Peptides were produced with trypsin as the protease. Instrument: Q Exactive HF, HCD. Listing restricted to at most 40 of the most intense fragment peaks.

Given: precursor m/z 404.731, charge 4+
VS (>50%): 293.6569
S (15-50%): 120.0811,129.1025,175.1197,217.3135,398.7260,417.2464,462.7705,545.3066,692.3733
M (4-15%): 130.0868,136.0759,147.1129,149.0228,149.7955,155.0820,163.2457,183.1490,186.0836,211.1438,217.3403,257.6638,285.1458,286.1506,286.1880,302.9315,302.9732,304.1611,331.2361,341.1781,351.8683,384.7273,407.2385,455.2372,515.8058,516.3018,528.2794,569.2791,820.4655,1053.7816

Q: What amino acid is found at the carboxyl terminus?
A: R = arginine.

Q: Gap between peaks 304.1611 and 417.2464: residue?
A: A residue mass of 113.0841, that of leucine or isoleucine (L/I), matches the observed gap of 113.0853.

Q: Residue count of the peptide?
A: Length: 13 residues.

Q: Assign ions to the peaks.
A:
| m/z | ion |
|---|---|
| 120.0811 | imm(F) |
| 175.1197 | y1+ |
| 183.1490 | internal PL-CO |
| 211.1438 | internal PL |
| 285.1458 | b5-NH3++ |
| 286.1506 | y2-H2O+ |
| 293.6569 | b5++ |
| 304.1611 | y2+ |
| 398.7260 | b7++ |
| 417.2464 | y3+ |
| 462.7705 | b8++ |
| 515.8058 | y8++ |
| 528.2794 | y4-NH3+ |
| 545.3066 | y4+ |
| 569.2791 | b5-NH3+ |
| 692.3733 | y5+ |
| 820.4655 | y6+ |

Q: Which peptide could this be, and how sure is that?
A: RGRTDPLKFQIER
Certainty: 0.99
Competing matches: none found